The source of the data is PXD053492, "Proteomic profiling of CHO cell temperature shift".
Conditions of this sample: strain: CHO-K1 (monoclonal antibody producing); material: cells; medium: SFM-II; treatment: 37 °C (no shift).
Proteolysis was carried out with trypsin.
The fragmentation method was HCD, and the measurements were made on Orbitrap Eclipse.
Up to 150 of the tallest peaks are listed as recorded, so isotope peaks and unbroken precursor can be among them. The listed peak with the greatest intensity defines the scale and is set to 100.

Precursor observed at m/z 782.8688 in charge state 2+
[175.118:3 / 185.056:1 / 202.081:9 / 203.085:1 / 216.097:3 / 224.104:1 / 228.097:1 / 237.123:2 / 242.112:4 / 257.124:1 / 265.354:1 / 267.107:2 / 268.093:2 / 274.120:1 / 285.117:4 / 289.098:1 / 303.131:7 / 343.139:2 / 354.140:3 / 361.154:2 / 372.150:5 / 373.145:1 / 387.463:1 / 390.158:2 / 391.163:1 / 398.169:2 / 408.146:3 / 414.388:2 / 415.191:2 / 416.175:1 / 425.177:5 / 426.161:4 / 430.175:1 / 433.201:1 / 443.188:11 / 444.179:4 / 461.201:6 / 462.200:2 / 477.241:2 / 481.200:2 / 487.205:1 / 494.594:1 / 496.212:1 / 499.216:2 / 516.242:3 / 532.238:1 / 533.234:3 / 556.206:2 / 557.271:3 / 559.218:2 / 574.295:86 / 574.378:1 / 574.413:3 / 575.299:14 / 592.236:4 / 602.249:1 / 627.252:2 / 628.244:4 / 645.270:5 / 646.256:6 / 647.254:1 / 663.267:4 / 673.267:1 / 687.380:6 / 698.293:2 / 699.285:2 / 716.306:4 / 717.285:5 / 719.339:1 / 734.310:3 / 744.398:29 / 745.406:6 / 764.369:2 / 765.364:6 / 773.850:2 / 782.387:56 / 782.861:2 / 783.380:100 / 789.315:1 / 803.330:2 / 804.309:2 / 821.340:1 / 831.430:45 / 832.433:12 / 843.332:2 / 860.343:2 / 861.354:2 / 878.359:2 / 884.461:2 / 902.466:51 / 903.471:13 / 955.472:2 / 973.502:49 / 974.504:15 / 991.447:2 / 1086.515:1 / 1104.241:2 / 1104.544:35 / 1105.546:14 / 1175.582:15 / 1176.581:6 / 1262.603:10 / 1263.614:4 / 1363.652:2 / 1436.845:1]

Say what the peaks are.
* 574.295 = y6
* 902.466 = y10
* 973.502 = y11
* 831.430 = y9
* 1104.544 = y12
* 744.398 = y8
* 1175.582 = y13
* 974.504 = y11 M+1
* 575.299 = y6 M+1
* 1105.546 = y12 M+1
* 903.471 = y10 M+1
* 832.433 = y9 M+1
* 443.188 = b5-18
* 1262.603 = y14
* 202.081 = b2
* 303.131 = b3
* 745.406 = y8 M+1
* 687.380 = y7
* 646.256 = b7-17
* 1176.581 = y13 M+1
* 461.201 = b5
* 717.285 = b8-17
* 372.150 = b4-18
* 645.270 = b7-18
* 1263.614 = y14 M+1
* 444.179 = b5-17
* 285.117 = b3-18
* 663.267 = b7
* 592.236 = b6
* 716.306 = b8-18
* 734.310 = b8
* 557.271 = y6-17
* 216.097 = internal-NT
* 175.118 = y1
* 860.343 = b10-18
* 1363.652 = y15
* 361.154 = internal-SAMA
* 477.241 = y5
* 884.461 = y10-18
* 773.850 = parent-18^2+
* 804.309 = b9-17
* 878.359 = b10
* 991.447 = b11
* 803.330 = b9-18
* 390.158 = b4
* 462.200 = b5 M+1
* 274.120 = internal-AMA
* 821.340 = b9
* 391.163 = internal-TSAM
* 433.201 = a5
* 647.254 = b7-17 M+1
* 1086.515 = y12-18
* 203.085 = internal-AM
* 185.056 = b2-17

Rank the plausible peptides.
SNTSAMAASGIPGGSTR
How sure: 0.99

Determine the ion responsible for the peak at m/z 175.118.
The signal at m/z 175.118 is annotated y1: the last residue (R), charge 1+.

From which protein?
Tight junction protein 2 (LOC107976993, A0A8C2MZK3), residues 1013 to 1029; it is shared, with other genes numbering 2.

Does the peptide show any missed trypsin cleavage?
There are none.